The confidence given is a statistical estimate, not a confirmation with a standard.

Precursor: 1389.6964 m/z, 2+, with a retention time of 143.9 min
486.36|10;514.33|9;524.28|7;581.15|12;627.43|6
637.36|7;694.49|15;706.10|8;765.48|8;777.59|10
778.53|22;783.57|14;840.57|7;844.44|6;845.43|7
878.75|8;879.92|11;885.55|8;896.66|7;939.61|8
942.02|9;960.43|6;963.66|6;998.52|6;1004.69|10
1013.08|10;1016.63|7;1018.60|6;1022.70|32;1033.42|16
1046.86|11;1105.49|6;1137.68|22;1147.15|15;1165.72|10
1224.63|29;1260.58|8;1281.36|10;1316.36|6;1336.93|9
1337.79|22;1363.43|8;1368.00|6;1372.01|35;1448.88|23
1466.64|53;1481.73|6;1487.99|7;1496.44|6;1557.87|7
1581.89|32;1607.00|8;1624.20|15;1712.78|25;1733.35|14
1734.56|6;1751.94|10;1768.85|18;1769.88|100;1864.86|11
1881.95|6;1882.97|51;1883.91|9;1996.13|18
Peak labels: [(486.36, "b4"), (514.33, "y4"), (694.49, "b6-H2O"), (765.48, "b7-H2O"), (778.53, "y6"), (783.57, "b7"), (885.55, "y15++"), (896.66, "b8"), (942.02, "y16++"), (998.52, "y17++"), (1004.69, "y8-H2O"), (1022.70, "y8"), (1137.68, "y9"), (1147.15, "y20++"), (1224.63, "y10"), (1316.36, "y23-H2O++"), (1337.79, "y11"), (1448.88, "y12-H2O"), (1466.64, "y12"), (1581.89, "y13"), (1712.78, "y14"), (1751.94, "y15-H2O"), (1769.88, "y15"), (1882.97, "y16"), (1883.91, "y16 isotope"), (1996.13, "y17")]
Top hit: ELQDIIAILGMDELSDEDK[Label:13C(6)15N(2)]QTVER[Label:13C(6)15N(4)]
Reliability: 99%
Modifications: a heavy SILAC label on K19 and a heavy SILAC label on R24
Chemical formula: C104[13C]12H194N24[15N]6O45S
Precursor error: +0.8 ppm
Explained intensity: 61%
Bonds covered: 13 of 23
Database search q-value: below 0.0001
From protein: ATP synthase subunit beta (atpD, A6QIU7)
Position in protein: 376-399
Neutral mass: 2777.378 Da
Order not fixed by the main ion series: E1-D4, I5-A7, E17-D18, K19-Q20, T21-R24

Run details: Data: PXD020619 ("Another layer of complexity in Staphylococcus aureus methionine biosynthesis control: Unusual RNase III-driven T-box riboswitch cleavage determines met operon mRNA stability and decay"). The sample was obtained from Staphylococcus aureus subsp. aureus str. Newman. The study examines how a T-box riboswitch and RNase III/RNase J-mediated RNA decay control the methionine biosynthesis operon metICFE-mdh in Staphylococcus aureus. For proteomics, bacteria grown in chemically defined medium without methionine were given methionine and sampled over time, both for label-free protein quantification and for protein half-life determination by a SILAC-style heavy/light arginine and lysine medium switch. Digestion protease: trypsin. The experiment used CID for fragmentation. Fragments were measured at unit resolution, so match them within 0.5 m/z.